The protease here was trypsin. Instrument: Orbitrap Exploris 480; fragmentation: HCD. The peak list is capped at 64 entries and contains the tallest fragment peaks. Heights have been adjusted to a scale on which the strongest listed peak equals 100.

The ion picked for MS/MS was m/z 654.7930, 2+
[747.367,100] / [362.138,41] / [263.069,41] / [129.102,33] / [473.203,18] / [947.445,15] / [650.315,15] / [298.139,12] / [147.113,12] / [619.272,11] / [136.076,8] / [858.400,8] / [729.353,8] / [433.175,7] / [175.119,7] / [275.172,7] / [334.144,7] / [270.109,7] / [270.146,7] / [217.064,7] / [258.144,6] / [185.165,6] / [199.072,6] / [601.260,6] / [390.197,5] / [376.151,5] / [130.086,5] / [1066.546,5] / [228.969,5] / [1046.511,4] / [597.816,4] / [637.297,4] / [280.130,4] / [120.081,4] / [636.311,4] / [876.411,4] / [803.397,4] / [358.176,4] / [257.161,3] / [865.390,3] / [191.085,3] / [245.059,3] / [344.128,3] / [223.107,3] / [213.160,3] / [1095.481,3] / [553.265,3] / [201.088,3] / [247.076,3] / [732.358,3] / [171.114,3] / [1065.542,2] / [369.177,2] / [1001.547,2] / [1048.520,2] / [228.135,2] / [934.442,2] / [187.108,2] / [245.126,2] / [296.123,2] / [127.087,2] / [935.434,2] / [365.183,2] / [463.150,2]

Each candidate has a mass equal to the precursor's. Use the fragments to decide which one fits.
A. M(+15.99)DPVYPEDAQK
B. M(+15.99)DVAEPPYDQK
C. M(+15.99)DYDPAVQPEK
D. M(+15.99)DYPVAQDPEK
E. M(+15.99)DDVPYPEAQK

B

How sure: 99%
Peak annotations: 129.102 is y1-H2O; 130.086 is y1-NH3; 136.076 is imm. Y; 147.113 is y1; 171.114 is internal VA; 199.072 is b2-CH4SO; 201.088 is internal AE; 245.059 is b2-H2O; 257.161 is y2-H2O; 258.144 is y2-NH3; 263.069 is b2; 275.172 is y2; 298.139 is b3-CH4SO; 334.144 is a3; 344.128 is b3-H2O; 358.176 is internal PPY; 362.138 is b3; 365.183 is y6-H2O 2+; 369.177 is b4-CH4SO; 376.151 is internal PYD; 390.197 is y3; 433.175 is b4; 473.203 is internal PPYD; 553.265 is y4; 601.260 is internal PPYDQ; 650.315 is y5; 729.353 is y6-H2O; 747.367 is y6; 858.400 is y7-H2O; 876.411 is y7; 947.445 is y8; 1046.511 is y9